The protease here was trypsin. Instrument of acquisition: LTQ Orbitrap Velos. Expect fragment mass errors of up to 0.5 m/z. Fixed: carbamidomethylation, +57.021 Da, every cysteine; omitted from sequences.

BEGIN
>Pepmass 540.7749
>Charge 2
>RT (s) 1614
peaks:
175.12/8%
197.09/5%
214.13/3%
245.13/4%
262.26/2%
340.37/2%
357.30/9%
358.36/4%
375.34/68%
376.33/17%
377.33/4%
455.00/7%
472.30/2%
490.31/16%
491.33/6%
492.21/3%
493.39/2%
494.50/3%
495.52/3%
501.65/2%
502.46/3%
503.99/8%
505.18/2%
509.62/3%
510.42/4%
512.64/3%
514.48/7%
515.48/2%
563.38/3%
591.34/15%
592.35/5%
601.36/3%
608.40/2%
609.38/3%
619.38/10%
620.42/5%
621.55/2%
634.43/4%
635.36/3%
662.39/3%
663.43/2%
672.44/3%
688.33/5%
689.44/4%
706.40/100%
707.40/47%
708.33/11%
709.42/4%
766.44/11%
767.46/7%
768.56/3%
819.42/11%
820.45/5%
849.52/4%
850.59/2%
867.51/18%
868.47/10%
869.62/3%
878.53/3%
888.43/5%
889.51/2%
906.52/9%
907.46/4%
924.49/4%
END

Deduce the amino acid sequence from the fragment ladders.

In neutral form, the 2+ precursor at m/z 540.7749 has a mass of 1079.535 Da.

From a start of water plus a proton (19.018), the y ions read from the C-terminal end:
y1 175.12: +156.10 = R
y2 262.26: +87.14 = S
y3 375.34: +113.08 = L/I
y4 490.31: +114.97 = D
y5 619.38: +129.07 = E
y6 766.44: +147.06 = F
y7 867.51: +101.07 = T
Last y -> MH+ (whole peptide): 213.03 = a gap (could be G + R, or N + V, in either order)

b series, reading in from the N-terminus, initial value a proton (1.007):
b2 214.13: +213.12 = a gap (could be G + R, or N + V, in either order)
b 591.34: +377.21 = a gap that this step does not resolve
b 706.40: +115.06 = D
b 819.42: +113.02 = L/I
b 906.52: +87.10 = S
MH+ less water exceeds the last b ion by 156.01, corresponding to R

These singly charged ions give only part of the sequence: [gap 213.12]TFEDLSR. Mass does not tell L from I, so L stands for either.

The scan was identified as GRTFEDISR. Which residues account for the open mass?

GR weighs 213.123, for the gap of 213.12.
The whole peptide comes to 1079.536 Da, against 1079.535 measured.

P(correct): 0.99
Ion assignments: y1 = 175.12, y2 = 262.26, y3 = 375.34, y4 = 490.31, y5 = 619.38, y6 = 766.44, y7 = 867.51, b2 = 214.13, b5 = 591.34, b6 = 706.40, b7 = 819.42, b8 = 906.52, y3-H2O = 357.30, y4-H2O = 472.30, y5-H2O = 601.36, y7-H2O = 849.52, b2-NH3 = 197.09, b6-H2O = 688.33, b8-H2O = 888.43, a5 = 563.38, a8 = 878.53, y3 13C = 376.33, y4 13C = 491.33, b5 13C = 592.35, y5 13C = 620.42, b6 13C = 707.40, b7 13C = 820.45, y7-H2O 13C = 850.59, y7 13C = 868.47, b8 13C = 907.46